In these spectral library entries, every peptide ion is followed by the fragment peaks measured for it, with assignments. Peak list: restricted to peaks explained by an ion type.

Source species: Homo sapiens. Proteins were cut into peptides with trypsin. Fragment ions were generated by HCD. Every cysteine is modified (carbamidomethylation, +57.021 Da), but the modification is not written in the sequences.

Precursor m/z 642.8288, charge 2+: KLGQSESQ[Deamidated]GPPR
186.086 4 int GQ
224.177 3 b2-H2O
225.160 4 b2-NH3
242.186 6 b2
299.205 4 b3
352.197 4 y3-NH3
369.222 8 y3
402.161 11 int GQSE
409.218 4 y4-NH3
410.237 4 b4-NH3
426.245 57 y4
427.260 5 b4
497.273 4 b5-NH3
514.299 4 b5
625.325 21 b6-H2O
633.825 6 precursor-H2O++
634.318 33 precursor-NH3++
858.394 25 y8
859.411 6 b8
986.456 6 y9
1043.473 100 y10
1156.561 44 y11
Reliability: very high, 98%

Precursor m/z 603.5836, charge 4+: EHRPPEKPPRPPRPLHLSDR
110.071 4 imm. H
112.087 4 imm. R-NH3
175.119 37 y1
249.097 5 b2-H2O
267.108 4 b2
314.164 4 y5++
419.232 3 y7++
423.209 12 b3
490.262 5 y4
513.292 5 y13+++
525.627 4 b13+++
525.957 5 b13+++ isotope
555.992 63 y14+++
571.323 75 y19++++
571.573 100 y19++++ isotope
589.322 3 a5
594.335 10 y10++
599.081 40 precursor-H2O++++
599.330 83 precursor-NH3++++
599.579 84 precursor-NH3++++ isotope
612.829 3 b10++
617.314 6 b5
627.320 4 y5
631.359 5 y16+++
663.708 28 y17+++
664.042 41 y17+++ isotope
712.402 7 y12-NH3++
728.348 5 b6-H2O
760.924 10 y13-NH3++
837.453 7 y7
874.456 5 b7
Reliability: very high, 99%

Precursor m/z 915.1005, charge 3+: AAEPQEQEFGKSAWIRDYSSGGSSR
101.071 18 imm. Q
102.055 35 imm. E
115.087 74 a2
120.081 18 imm. F
136.076 36 imm. Y
143.082 67 b2
159.092 12 imm. W
175.119 31 y1
186.124 12 int GK
198.124 30 int PQ-CO
201.087 14 int AE
209.092 12 int EP-H2O
226.118 100 int PQ
227.102 10 int EP
240.098 17 int QE-H2O
258.109 31 int QE
272.124 17 b3
337.151 29 int EPQ-H2O
355.162 47 int EPQ
483.222 20 int PQEQ
612.260 11 int PQEQE
637.288 11 y7
685.823 12 y12++
721.347 15 y13++
764.860 35 y14++
800.351 40 y8
824.724 96 y22+++
828.914 13 y15++
829.412 15 y15++ isotope
857.419 57 y16++
930.954 67 y17++
986.469 11 y18-H2O++
995.476 59 y18++
1050.504 14 y19-H2O++
1050.995 24 y19-NH3++
1054.450 9 y10-NH3
1059.506 59 y19++
1115.013 17 y20-H2O++
1115.517 30 y20-NH3++
1124.024 62 y20++
1167.542 10 y11-NH3
1179.543 21 y21-NH3++
1188.057 29 y21++
1228.076 15 y22-NH3++
1236.590 67 y22++
Reliability: very high, 99%